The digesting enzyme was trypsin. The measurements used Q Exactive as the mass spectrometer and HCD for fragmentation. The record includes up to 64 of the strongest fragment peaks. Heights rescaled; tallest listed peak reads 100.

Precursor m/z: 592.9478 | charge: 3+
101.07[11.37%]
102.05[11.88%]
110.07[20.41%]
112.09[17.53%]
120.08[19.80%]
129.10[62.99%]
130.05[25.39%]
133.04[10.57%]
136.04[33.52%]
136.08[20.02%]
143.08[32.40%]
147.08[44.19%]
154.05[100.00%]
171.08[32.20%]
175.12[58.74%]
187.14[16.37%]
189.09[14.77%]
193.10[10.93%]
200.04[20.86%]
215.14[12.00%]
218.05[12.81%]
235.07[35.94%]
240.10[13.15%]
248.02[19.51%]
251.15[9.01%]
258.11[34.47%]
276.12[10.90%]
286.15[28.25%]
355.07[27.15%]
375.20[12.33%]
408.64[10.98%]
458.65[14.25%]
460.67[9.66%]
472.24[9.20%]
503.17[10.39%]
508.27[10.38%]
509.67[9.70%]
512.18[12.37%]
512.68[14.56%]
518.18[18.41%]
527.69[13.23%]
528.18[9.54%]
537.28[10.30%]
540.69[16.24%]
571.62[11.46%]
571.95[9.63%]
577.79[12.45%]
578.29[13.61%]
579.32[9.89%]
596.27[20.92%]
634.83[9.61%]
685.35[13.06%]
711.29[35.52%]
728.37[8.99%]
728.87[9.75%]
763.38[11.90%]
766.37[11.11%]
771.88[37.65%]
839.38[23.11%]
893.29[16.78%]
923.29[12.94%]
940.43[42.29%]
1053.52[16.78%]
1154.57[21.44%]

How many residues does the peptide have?
Residues: 15.

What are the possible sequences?
SM(ox)SSTLTLTKDEYER - 99%

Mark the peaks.
y1 = 175.12 | y4 = 596.27 | y5 = 711.29 | y6 = 839.38 | y7 = 940.43 | y8 = 1053.52 | y9 = 1154.57 | y9(2+) = 577.79 | y12(2+) = 728.37 | y13(2+) = 771.88 | b2 = 235.07 | y2-18 = 286.15 | y13-17(2+) = 763.38 | b2-64 = 171.08 | b3-64 = 258.11 | internal SST = 276.12 | immonium E = 102.05 | immonium R-17 = 112.09 | immonium Y = 136.08 | y9(2+) iso1 = 578.29 | y12(2+) iso1 = 728.87

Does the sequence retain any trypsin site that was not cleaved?
Missed cleavages: 1; C-terminal to K10.

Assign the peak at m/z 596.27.
m/z 596.27 corresponds to y4, i.e. the last 4 residues (EYER), charge 1+.

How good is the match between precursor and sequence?
The deviation from the calculated m/z of 592.9489 is -1.8 ppm.

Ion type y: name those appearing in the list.
y1, y4, y5, y6, y7, y8, y9, y12 and y13.